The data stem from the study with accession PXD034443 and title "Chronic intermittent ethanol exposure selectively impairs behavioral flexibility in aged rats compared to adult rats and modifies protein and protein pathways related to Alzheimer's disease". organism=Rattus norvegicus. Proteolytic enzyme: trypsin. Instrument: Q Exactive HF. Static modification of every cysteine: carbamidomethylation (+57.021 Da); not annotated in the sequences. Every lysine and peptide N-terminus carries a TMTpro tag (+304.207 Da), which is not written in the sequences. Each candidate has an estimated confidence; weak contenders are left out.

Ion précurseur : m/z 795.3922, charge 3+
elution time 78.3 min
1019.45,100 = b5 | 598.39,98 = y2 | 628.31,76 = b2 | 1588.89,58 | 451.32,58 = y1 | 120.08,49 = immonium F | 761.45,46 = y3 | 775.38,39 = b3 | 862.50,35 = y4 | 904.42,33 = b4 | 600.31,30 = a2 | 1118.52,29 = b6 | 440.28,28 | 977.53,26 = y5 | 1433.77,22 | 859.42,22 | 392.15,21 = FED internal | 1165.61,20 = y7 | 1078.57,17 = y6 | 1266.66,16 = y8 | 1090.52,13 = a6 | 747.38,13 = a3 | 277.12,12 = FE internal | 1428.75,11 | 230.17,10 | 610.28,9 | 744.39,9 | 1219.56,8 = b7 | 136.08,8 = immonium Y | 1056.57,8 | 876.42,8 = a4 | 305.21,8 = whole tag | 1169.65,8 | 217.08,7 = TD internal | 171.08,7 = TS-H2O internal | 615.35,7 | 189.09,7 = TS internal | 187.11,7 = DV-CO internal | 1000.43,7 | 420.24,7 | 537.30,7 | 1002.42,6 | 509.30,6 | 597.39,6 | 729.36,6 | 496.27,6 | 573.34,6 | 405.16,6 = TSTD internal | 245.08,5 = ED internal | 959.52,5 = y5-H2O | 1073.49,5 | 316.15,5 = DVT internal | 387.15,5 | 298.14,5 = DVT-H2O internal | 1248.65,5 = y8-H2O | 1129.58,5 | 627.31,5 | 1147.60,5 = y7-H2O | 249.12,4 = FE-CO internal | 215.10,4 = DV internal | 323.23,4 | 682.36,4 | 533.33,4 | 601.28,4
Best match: CYFEDVTSTDTYFK - 99%
Modifications: only the fixed ones
Calculated mass: 2383.1539 Da
Mass error: +0.4 ppm
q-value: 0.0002
Protein: Synaptic vesicle glycoprotein 2B (Sv2b, Q63564)
Protein positions: 477-490
Species: Rattus norvegicus
Measured neutral mass: 2383.155 Da